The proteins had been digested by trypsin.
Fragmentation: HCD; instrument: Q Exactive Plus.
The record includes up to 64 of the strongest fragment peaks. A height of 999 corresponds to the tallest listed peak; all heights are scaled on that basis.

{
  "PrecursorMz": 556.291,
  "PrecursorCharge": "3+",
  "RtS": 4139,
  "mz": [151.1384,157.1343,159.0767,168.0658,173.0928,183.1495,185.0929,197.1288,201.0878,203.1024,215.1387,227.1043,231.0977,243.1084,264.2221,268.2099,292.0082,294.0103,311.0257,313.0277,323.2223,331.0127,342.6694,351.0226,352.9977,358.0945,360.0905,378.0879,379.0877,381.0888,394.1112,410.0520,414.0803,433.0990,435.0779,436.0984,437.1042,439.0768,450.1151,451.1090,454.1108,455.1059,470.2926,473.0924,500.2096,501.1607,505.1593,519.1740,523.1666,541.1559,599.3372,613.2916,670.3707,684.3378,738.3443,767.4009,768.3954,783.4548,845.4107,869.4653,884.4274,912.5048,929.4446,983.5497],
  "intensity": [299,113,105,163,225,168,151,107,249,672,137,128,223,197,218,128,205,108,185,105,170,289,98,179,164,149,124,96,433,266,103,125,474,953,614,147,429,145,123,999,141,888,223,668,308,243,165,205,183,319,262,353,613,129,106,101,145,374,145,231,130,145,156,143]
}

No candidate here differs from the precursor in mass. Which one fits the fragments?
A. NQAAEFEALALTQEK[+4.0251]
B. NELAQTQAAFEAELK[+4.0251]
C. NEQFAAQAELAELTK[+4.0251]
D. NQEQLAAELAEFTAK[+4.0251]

Candidate D.

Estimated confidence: almost certain
Annotated peaks: 151.14 y1; 323.22 y3; 470.29 y4; 599.34 y5; 670.37 y6; 783.45 y7; 912.50 y8; 983.55 y9; 243.11 b2; 500.21 b4; 613.29 b5; 684.34 b6; 884.43 b8; 768.40 y14-NH3(2+); 738.34 b7-NH3